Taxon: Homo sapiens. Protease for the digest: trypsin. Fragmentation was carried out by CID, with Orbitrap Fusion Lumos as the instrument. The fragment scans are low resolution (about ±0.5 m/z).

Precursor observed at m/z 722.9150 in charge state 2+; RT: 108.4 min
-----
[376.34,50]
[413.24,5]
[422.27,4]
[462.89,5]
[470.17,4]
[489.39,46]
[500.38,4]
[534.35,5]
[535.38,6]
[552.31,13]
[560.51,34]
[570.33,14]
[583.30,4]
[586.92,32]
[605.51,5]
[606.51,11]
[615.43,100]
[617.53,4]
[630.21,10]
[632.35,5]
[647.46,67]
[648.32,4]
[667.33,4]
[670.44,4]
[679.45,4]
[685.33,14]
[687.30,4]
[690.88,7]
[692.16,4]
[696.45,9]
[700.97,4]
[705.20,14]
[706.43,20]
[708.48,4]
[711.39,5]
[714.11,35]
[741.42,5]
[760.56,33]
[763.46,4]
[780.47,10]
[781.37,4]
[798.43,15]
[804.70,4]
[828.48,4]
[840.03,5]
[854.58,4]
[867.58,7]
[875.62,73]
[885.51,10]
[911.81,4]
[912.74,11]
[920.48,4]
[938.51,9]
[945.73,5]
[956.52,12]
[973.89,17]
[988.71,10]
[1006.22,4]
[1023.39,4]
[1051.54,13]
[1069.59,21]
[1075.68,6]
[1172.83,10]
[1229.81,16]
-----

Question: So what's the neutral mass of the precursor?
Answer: It is 1443.815 Da, since (m/z − 1.00728) × 2 gives that value.

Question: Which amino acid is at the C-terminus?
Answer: K = lysine.

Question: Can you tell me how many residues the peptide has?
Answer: Residues: 12.

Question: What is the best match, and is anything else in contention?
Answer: SQGPSLDLSALK(+229.16)
Probability correct: 99%
Also possible: -

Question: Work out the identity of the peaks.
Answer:
y10(2+)	615.43
y6	875.62
y4	647.46
y1	376.34
y2	489.39
prec-18(2+)	714.11
y3	560.51
y5	760.56
y9(2+)	586.92
b11	1069.59
y10	1229.81
b8	798.43
b7	685.33
b6	570.33
b11-18	1051.54
b6-18	552.31
b10	956.52
y10-18(2+)	606.51
y7	988.71
b8-18	780.47
y9	1172.83
b9	885.51
b10-18	938.51
b9-18	867.58
y8	1075.68
b7-18	667.33
y4 isotope	648.32
y11(2+)	679.45

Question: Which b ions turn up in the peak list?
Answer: b6, b7, b8, b9, b10 and b11.

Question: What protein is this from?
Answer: Formin-like protein 1 (FMNL1, O95466), residues 685 to 696.

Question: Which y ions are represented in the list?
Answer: y1, y2, y3, y4, y5, y6, y7, y8, y9, y10 and y11.

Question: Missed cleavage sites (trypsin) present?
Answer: Missed cleavages: none.